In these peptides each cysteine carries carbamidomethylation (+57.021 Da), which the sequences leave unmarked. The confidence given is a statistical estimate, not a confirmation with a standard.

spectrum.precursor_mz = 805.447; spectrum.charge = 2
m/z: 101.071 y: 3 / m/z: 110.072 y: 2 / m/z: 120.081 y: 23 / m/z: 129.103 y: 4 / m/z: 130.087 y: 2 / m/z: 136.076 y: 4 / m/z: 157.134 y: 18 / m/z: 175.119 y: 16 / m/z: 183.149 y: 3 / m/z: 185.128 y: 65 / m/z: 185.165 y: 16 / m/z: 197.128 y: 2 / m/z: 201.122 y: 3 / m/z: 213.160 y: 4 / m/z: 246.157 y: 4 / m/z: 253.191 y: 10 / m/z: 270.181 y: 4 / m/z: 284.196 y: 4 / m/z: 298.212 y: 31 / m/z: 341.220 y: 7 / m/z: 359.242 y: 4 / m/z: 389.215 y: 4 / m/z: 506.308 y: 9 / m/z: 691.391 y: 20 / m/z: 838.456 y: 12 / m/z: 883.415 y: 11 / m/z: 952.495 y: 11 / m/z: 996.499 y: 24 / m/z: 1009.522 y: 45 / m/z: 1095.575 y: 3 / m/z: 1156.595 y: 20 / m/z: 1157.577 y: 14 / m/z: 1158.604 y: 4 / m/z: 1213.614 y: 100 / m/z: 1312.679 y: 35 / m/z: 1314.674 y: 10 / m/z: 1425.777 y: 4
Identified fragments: 175.119: y1; 246.157: y2; 359.242: y3; 506.308: y4; 691.391: y6; 838.456: y7; 952.495: y8; 1009.522: y9; 1156.595: y10; 1213.614: y11; 1312.679: y12; 1425.777: y13; 185.128: b2; 298.212: b3; 157.134: a2; 185.165: int(IV-CO); 213.160: int(IV); 270.181: int(IVG); 284.196: int(AIV); 341.220: int(AIVG); 101.071: immonium Q; 120.081: immonium F
Candidates, best first:
- IAIVGFGNFGQFLAR (prob. 99%)
Mods: none
Calculated monoisotopic mass: 1608.8776 Da
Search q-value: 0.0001
Neutral mass: 1608.879 Da
Order taken from the database: I1-A2, G10-Q11

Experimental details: Peptides were generated by digestion with trypsin. The measurements were made on Q Exactive.